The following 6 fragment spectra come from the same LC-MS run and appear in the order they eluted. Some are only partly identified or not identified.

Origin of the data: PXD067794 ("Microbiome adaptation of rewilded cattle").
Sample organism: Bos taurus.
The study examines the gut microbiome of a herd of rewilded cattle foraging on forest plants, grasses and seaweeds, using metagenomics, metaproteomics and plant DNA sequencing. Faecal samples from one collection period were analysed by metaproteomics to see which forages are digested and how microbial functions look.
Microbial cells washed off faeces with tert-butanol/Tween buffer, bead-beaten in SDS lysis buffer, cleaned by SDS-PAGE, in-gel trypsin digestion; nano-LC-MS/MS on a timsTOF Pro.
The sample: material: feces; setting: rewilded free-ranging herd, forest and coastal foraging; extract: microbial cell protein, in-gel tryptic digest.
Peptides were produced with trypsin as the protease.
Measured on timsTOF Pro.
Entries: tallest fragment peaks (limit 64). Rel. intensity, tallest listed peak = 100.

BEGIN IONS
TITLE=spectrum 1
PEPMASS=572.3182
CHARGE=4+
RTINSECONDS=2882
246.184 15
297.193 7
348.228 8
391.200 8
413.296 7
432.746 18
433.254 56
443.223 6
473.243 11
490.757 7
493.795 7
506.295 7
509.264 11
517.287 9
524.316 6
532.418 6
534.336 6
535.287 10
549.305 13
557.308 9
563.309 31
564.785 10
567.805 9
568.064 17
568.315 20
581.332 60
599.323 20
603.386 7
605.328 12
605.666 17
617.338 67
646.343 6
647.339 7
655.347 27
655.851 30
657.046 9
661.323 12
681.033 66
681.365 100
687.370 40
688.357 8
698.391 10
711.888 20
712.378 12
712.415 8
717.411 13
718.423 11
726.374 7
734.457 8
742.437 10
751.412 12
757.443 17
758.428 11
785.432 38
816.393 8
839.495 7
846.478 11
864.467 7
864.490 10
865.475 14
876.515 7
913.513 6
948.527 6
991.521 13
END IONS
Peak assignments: 246.18 [y2 +VK], 717.41 [y6], 864.49 [y7 +F], 432.75 [y7++], 581.33 [y10++ +PSI], 687.37 [y12++ +PD], 751.41 [y13++ +K], 557.31 [y15+++ +PA], 433.25 [b3 +RYL], 617.34 [b5 +PS], 785.43 [b7 +PA], 913.51 [b8 +K], 563.31 [b10++ +PD], 655.35 [b12++ +PS], 711.89 [b13++ +I], 681.03 [b18+++], 846.48 [y7-H2O], 599.32 [b5-H2O], 646.34 [b12-H2O++], 567.81 [parent-H2O++++], 568.06 [parent-NH3++++], 297.19 [internal PAK], 391.20 [internal FKD], 568.32 [parent-NH3++++ isotope], 655.85 [b12++ isotope], 681.37 [b18+++ isotope]
Putative peptide: RYLPSPAKPDPSIFKDLDVK [high]
Molecular formula: C106H168N26O30
Theoretical neutral mass: 2285.2420 Da
Cleavages seen: 9 of 19
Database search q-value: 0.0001
Neutral mass: 2285.244 Da

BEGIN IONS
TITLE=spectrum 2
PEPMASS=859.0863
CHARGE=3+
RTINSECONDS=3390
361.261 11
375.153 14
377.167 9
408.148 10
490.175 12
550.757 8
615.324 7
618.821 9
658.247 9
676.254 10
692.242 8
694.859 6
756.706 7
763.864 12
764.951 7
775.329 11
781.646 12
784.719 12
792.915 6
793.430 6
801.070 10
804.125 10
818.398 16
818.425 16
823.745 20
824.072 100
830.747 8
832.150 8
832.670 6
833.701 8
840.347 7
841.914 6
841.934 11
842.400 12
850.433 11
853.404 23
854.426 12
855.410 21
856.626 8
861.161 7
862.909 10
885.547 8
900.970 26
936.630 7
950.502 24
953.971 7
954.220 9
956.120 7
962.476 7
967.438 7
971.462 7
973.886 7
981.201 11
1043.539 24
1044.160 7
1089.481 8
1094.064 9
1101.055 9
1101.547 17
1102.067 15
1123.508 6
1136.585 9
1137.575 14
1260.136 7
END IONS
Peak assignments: 615.32 [y10++], 792.92 [y13++ +QLN], 850.43 [y14++ +D], 900.97 [y15++ +T], 950.50 [y16++ +V], 1043.54 [y17++ +W], 1101.06 [y18++ +D], 1136.59 [y19++ +A], 801.07 [y20+++ +E], 375.15 [b4], 490.18 [b5 +D], 676.25 [b6 +W], 775.33 [b7 +V], 841.93 [y14-NH3++], 658.25 [b6-H2O], 853.40 [parent-NH3+++], 1101.55 [y18++ isotope]
Putative peptide: SSEADWVTDQLNQINYADHKLK [high]
Molecular formula: C112H171N31O39
Theoretical neutral mass: 2574.2350 Da
Cleavages seen: 9 of 21
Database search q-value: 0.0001
Neutral mass: 2574.237 Da

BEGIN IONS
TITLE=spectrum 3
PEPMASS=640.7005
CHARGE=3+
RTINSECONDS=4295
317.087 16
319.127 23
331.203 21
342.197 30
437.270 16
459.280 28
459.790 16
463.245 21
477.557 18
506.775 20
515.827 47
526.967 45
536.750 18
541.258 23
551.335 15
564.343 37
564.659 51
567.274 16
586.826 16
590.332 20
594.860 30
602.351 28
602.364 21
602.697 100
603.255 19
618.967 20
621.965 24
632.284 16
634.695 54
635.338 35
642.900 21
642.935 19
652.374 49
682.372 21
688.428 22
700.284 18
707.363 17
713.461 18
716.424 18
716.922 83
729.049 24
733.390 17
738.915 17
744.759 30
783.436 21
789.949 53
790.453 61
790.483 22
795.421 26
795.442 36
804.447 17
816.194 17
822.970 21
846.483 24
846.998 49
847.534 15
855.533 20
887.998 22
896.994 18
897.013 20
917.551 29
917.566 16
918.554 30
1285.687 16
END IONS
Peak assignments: 331.20 [y3 +PSK], 713.46 [y6 +LRI], 917.55 [y8 +GF], 459.28 [y8++], 515.83 [y9++ +L], 551.34 [y10++ +A], 594.86 [y11++ +S], 652.37 [y12++ +D], 716.42 [y13++ +K], 789.95 [y14++ +F], 526.97 [y14+++], 846.48 [y15++ +L], 564.66 [y15+++], 342.20 [b3 +DLL], 738.92 [b13++], 795.44 [b14++ +I], 634.70 [parent-H2O+++], 790.45 [y14++ isotope], 918.55 [y8 isotope]
Putative peptide: DLLFKDSALGFLRIPSK [very high]
Molecular formula: C90H146N22O24
Theoretical neutral mass: 1919.0880 Da
Cleavages seen: 11 of 16
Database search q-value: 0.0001
Neutral mass: 1919.080 Da

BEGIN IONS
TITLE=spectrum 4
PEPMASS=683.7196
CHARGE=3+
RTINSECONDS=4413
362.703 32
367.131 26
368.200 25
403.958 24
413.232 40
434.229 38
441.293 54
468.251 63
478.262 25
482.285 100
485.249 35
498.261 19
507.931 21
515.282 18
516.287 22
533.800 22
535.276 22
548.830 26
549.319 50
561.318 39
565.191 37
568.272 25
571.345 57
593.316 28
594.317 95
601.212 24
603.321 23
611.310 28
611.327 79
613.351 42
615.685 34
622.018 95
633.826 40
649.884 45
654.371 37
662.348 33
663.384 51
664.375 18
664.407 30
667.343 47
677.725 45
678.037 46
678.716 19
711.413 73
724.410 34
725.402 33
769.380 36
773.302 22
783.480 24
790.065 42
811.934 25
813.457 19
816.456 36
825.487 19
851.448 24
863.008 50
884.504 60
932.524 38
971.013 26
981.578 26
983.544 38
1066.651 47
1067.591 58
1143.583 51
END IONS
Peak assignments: 482.29 [y4], 611.33 [y5 +E], 724.41 [y6 +L], 362.70 [y6++], 413.23 [y7++ +T], 533.80 [y9++ +LQ], 981.58 [y17++], 983.54 [b9], 548.83 [b10++ +L], 663.38 [b12++ +QT], 593.32 [y5-H2O], 468.25 [y8-H2O++], 434.23 [b8-NH3++], 654.37 [b12-H2O++], 711.41 [b13-NH3++], 677.73 [parent-H2O+++], 678.04 [parent-NH3+++]
Putative peptide: SVQDIKNVVLQTLEGHLR [high]
Molecular formula: C89H153N27O28
Theoretical neutral mass: 2048.1378 Da
Cleavages seen: 7 of 17
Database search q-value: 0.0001
Neutral mass: 2048.137 Da

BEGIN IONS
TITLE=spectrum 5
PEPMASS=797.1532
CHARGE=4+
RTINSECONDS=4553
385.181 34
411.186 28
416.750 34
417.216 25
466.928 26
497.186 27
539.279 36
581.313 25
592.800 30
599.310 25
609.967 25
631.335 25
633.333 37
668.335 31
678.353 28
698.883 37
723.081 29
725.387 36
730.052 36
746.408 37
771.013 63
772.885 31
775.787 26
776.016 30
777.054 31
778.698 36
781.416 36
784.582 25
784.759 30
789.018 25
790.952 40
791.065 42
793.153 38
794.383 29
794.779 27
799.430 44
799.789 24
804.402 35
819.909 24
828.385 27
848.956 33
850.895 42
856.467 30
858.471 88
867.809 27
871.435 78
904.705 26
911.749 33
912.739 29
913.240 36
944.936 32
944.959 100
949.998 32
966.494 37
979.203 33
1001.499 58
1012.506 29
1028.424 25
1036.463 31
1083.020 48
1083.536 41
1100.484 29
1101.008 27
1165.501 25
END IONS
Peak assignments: 871.44 [y15++], 944.96 [y16++ +M(ox)], 1001.50 [y17++ +L], 1083.02 [y18++ +Y], 858.47 [b8], 592.80 [b10++ +YY]
Putative peptide: AKGYPIDLYYLM(ox)DLSYSM(ox)VDDLVNVKK [low]
Neutral mass: 3184.584 Da

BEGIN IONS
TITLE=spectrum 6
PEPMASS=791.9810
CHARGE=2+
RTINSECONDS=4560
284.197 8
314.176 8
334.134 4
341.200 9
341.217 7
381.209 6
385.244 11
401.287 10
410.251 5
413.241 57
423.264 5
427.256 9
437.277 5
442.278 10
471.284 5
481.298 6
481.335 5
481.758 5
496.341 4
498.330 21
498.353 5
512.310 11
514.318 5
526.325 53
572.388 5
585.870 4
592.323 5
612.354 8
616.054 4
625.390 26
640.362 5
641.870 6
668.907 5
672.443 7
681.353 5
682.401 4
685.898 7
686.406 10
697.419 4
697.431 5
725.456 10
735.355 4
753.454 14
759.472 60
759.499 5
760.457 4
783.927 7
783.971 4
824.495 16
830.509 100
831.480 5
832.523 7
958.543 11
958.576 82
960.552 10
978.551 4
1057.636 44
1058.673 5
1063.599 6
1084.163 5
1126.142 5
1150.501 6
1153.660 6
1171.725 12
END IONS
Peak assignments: 401.29 [y3 +LIR], 672.44 [y6 +TGL], 759.47 [y7 +S], 830.51 [y8 +A], 958.58 [y9 +Q], 1057.64 [y10 +V], 585.87 [y11++ +L], 685.90 [y13++ +AE], 284.20 [b3 +VLA], 413.24 [b4 +E], 526.33 [b5 +L], 625.39 [b6 +V], 753.45 [b7 +Q], 824.50 [b8 +A], 641.87 [y12-NH3++], 385.24 [a4], 498.33 [a5], 725.46 [a7], 341.22 [internal LVQ], 427.26 [internal LAEL]
Putative peptide: VLAELVQASTGLLIR [very high]
Molecular formula: C71H127N19O21
Theoretical neutral mass: 1581.9454 Da
Cleavages seen: 9 of 14
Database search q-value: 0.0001
Neutral mass: 1581.947 Da